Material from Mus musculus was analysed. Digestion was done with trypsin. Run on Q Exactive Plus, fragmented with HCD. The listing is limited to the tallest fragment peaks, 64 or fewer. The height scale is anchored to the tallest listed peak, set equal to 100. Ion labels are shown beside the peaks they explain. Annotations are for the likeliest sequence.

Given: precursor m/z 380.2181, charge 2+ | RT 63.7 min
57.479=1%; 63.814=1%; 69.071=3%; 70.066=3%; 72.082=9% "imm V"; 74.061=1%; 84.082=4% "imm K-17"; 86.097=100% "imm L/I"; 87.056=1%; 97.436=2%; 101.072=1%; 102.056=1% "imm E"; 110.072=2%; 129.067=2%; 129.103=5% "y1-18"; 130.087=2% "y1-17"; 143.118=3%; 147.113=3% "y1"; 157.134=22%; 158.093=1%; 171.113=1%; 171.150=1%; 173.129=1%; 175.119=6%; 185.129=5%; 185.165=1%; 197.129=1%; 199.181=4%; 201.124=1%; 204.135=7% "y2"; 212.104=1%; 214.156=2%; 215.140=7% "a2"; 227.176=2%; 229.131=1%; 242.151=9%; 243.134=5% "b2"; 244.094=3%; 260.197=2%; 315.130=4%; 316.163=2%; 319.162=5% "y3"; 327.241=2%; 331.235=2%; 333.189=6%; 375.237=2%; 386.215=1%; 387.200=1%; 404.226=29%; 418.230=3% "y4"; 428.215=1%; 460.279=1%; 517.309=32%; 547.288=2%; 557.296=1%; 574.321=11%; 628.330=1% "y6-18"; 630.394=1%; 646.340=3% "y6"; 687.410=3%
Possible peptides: {"IEVVDGK": 0.99}
PTMs: none | Elemental formula: C33H58N8O12 | Theoretical neutral mass: 758.4174 Da | Mass error: +5.6 ppm | Share of listed intensity explained: 45% | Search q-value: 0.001 | From protein: General transcription factor IIE subunit 2 (Gtf2e2, Q9D902) | Protein positions: 131-137 | Neutral mass: 758.422 Da